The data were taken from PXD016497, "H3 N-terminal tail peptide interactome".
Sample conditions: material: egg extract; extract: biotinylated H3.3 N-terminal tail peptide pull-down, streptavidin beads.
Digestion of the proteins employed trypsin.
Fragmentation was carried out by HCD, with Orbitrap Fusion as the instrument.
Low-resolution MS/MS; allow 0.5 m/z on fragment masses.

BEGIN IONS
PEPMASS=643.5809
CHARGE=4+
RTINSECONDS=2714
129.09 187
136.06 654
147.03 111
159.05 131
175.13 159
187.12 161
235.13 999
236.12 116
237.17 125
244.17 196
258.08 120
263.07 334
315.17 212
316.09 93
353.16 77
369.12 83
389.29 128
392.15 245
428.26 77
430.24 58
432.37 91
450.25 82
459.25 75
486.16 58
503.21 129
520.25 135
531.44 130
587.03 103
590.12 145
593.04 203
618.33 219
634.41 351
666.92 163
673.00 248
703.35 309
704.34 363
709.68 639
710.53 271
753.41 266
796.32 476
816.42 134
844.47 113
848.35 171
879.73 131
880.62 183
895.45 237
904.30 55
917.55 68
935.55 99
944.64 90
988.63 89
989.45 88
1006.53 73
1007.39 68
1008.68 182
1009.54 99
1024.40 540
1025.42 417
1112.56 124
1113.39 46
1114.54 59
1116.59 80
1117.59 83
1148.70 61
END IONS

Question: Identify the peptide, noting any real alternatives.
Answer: ADQLQEQASQKEVQELKDSLQR - secure

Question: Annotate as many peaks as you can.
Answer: {"159.05": "a2", "175.13": "y1", "187.12": "b2", "315.17": "b3", "428.26": "b4", "430.24": "y7^2", "503.21": "y4", "618.33": "y5", "673.00": "y11^2 or y17^3", "753.41": "y19^3", "844.47": "y14^2", "988.63": "y8", "1008.68": "y17^2", "1116.59": "y9"}